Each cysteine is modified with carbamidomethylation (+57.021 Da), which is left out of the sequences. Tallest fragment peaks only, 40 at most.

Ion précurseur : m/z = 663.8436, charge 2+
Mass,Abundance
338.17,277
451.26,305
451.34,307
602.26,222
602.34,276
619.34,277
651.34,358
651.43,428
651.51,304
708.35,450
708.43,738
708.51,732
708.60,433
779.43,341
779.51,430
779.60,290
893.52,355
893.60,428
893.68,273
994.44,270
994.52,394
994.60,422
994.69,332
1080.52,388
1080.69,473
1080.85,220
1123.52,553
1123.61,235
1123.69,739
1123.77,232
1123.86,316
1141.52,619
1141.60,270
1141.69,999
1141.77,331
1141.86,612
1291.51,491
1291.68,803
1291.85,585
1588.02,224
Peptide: GQFTNAGSIIYR, 99%
Calculated mass: 1325.6728 Da | Precursor error: -0.1 ppm | Intensity explained: 29% | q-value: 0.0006 | Termini: one end was not made by the enzyme
Fragment ions: {"338.17": "y2+", "451.34": "y3+", "651.43": "y5+", "708.43": "y6+", "779.51": "y7+", "893.60": "y8+", "994.60": "y9+", "1141.69": "y10+", "619.34": "b6+", "1123.61": "y10-H2O+", "602.34": "b6-NH3+"}

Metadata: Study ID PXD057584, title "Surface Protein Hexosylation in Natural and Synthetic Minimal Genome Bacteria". The study covers Mycoplasmoides genitalium G37 and Mycoplasma mycoides subsp. capri str. GM12. Digestion of the proteins employed trypsin. Analysis was carried out on LTQ Orbitrap Velos Pro. Fragment tolerance: 0.5 m/z.